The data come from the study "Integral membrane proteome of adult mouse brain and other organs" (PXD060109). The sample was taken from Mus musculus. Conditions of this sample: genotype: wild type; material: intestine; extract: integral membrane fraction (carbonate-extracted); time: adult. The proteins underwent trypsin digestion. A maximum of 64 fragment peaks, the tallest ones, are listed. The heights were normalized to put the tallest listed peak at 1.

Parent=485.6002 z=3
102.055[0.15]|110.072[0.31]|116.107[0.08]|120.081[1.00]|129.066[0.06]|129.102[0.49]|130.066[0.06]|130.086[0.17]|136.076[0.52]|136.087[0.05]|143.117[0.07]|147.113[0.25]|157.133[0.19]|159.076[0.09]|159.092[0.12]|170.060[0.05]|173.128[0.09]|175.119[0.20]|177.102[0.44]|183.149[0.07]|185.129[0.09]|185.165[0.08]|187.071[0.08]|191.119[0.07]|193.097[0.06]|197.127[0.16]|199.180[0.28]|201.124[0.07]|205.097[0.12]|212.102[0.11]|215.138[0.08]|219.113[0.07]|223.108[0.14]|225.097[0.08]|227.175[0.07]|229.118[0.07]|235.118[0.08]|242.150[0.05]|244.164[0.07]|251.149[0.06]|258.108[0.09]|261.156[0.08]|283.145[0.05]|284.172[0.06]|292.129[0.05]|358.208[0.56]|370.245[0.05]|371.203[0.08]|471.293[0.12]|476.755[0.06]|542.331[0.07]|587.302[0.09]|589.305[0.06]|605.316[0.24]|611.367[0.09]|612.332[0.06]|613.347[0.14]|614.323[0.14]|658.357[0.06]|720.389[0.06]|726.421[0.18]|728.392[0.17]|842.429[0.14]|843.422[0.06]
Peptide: KLQDEIDAALPNK
ID confidence: almost certain, 99%
PTMs: none | Elemental formula: C63H107N17O22 | Mass error: +0.8 ppm | Matched intensity: 27% | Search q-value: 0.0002 | Protein's organism: Mus musculus
Assigned peaks: 102.055 -> immonium E, 129.102 -> y1-H2O, 130.086 -> y1-NH3, 147.113 -> y1, 258.108 -> internal DAA, 261.156 -> y2, 358.208 -> y3, 370.245 -> b3, 471.293 -> y4, 476.755 -> y9-H2O++, 542.331 -> y5, 589.305 -> b11-NH3++, 728.392 -> y7, 842.429 -> b7